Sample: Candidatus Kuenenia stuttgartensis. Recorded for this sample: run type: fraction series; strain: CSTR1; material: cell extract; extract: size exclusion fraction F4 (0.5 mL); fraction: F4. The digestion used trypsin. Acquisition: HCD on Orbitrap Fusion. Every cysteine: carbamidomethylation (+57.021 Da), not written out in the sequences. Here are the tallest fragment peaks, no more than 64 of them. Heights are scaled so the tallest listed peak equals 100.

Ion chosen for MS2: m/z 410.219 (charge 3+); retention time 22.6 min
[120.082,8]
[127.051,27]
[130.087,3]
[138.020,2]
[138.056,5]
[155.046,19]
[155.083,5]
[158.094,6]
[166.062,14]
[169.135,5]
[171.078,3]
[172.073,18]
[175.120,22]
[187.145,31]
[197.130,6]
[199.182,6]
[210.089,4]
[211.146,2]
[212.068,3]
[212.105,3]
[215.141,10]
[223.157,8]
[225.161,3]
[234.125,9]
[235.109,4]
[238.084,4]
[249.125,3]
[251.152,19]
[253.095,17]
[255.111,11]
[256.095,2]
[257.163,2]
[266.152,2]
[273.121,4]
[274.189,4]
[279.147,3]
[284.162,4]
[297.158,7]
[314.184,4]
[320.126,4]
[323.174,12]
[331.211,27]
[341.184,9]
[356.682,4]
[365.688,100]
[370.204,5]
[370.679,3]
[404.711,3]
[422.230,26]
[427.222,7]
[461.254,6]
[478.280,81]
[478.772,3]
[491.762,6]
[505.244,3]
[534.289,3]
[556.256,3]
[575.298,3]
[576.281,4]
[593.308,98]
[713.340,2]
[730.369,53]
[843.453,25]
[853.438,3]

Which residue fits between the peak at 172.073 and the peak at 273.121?
The spacing of 101.048 matches threonine (T), whose residue mass is 101.048.

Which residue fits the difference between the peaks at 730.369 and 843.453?
With a residue mass of 113.084, leucine or isoleucine (L/I) matches the gap of 113.084.

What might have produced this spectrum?
GNTIIHDFGVR
Chance of being right: 0.99
Lower-ranked matches: none in contention

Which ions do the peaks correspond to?
| m/z | ion |
|---|---|
| 120.082 | immonium F |
| 155.046 | b(2)-NH3 |
| 158.094 | y(1)-NH3 |
| 172.073 | b(2) |
| 175.120 | y(1) |
| 187.145 | int. TI-CO |
| 197.130 | int. TI-H2O |
| 215.141 | int. TI |
| 223.157 | int. IH-CO |
| 251.152 | int. IH |
| 253.095 | int. HD |
| 255.111 | b(3)-H2O |
| 256.095 | b(3)-NH3 |
| 257.163 | y(2)-NH3 |
| 273.121 | b(3) |
| 274.189 | y(2) |
| 297.158 | y(5)²⁺ |
| 314.184 | y(3)-NH3 |
| 320.126 | int. DFG |
| 331.211 | y(3) |
| 356.682 | y(6)-H2O²⁺ |
| 365.688 | y(6)²⁺ |
| 422.230 | y(7)²⁺ |
| 461.254 | y(4)-NH3 |
| 478.280 | y(4) |
| 478.772 | y(8)²⁺ |
| 575.298 | y(5)-H2O |
| 576.281 | y(5)-NH3 |
| 593.308 | y(5) |
| 713.340 | y(6)-NH3 |
| 730.369 | y(6) |
| 843.453 | y(7) |

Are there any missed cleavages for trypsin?
Missed sites: 0.